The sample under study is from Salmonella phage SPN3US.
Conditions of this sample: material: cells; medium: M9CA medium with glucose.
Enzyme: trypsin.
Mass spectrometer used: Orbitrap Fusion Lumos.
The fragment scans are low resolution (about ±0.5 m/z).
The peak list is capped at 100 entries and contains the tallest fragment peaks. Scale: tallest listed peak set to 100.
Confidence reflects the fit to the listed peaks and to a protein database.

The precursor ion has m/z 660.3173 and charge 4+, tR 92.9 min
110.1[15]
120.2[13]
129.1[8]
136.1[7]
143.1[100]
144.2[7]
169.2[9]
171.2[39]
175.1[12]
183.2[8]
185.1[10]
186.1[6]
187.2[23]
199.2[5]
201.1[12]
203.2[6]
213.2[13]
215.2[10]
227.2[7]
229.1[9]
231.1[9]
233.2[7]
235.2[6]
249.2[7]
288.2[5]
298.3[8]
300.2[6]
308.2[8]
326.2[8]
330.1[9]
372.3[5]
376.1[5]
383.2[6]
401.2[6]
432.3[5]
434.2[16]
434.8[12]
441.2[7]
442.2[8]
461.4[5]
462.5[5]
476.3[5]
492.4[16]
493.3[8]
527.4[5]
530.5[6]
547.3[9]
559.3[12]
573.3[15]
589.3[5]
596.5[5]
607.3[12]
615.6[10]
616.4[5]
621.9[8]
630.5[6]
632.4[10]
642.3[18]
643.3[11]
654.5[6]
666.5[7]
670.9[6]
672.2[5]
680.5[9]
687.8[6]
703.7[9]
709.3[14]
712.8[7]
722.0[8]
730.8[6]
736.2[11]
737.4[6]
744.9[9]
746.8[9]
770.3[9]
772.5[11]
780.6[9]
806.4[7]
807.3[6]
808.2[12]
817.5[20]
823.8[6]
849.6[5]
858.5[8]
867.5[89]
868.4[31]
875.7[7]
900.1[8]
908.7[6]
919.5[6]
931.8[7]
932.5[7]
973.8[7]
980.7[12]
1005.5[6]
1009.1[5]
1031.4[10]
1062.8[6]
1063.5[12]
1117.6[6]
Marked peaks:
a2	143.1
y7	867.5
b2	171.2
y7 iso1	868.4
y4	492.4
immonium H	110.1
y17 3+	709.3
immonium F	120.2
y1	175.1
y5	607.3
y13 2+	808.2
y8	980.7
y12 2+	772.5
y2-NH3	215.2
y19 3+	780.6
y18 3+	746.8
y6	770.3
y14 2+	858.5
immonium Y	136.1
b4-H2O	383.2
y9	1117.6
b3	300.2
y16 2+	1005.5
b4	401.2
y5-H2O	589.3
Sequences that fit:
1) AVETIDFM(+15.99)TAHW(+31.99)AHLPYDFLGR (0.85)
Mods: oxidation on M8 and dioxidation on W12; Chemical formula: C121H172N30O35S; Calculated monoisotopic mass: 2637.2322 Da; Error: +3.0 ppm; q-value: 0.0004; Stretches of unproven order: A1-V2, F7-M8, H11-A13, F19-G21